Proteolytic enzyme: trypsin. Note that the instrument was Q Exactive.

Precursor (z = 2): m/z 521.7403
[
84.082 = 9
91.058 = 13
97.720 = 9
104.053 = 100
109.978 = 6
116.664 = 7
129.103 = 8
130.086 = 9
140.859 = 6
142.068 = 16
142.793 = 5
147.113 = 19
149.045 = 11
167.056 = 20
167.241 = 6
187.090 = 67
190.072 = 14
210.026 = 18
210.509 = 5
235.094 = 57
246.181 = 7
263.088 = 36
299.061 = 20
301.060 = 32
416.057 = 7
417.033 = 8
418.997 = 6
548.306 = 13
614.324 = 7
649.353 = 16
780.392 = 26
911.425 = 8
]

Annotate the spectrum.
147.113 → y1+ +K
246.181 → y2+ +V
548.306 → y6+
649.353 → y7+ +T
780.392 → y8+ +M
911.425 → y9+ +M
263.088 → b2+ +MM
129.103 → y1-H2O+
130.086 → y1-NH3+
235.094 → a2+
84.082 → imm(K-NH3)
104.053 → imm(M)

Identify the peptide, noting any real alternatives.
MMMTSGSAVK
Match probability: 0.99

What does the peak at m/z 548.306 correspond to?
Identity of m/z 548.306: y6+ - the last 6 residues (SGSAVK), charge 1+.

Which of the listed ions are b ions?
b2.